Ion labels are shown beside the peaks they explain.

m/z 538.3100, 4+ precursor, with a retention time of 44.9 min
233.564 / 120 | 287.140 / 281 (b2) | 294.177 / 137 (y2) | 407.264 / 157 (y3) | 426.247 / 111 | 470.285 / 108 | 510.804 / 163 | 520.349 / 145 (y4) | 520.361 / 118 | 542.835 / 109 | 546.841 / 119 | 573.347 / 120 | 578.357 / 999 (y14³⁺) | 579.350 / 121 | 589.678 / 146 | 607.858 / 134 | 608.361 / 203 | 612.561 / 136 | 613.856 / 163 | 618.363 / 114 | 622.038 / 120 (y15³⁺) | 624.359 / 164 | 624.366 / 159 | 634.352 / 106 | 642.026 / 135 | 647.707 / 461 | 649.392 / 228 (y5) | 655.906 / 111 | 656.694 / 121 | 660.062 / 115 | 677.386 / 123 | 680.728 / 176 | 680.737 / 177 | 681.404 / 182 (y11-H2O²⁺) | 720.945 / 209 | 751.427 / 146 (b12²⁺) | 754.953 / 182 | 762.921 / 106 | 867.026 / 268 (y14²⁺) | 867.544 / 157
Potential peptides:
1) (ac)-MLMPKKNRIAIYELLFK | 90%
PTMs: acetylation on the N-terminus | Molecular formula: C101H168N24O23S2 | Calculated mass: 2149.2156 Da | Precursor mass error: -2.2 ppm | Backbone bonds with an ion: 6 of 16 | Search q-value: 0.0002 | Precursor neutral mass: 2149.211 Da | Residues whose order the peaks leave open: M1-L2, P4-Y12, F16-K17

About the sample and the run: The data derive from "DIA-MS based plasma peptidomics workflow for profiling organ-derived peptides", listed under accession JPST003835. This sample is of Mus musculus origin. The sample: material: cerebellum; extract: endogenous peptide extract. No enzymatic digestion preceded the measurement of these peptides. Measured on timsTOF HT.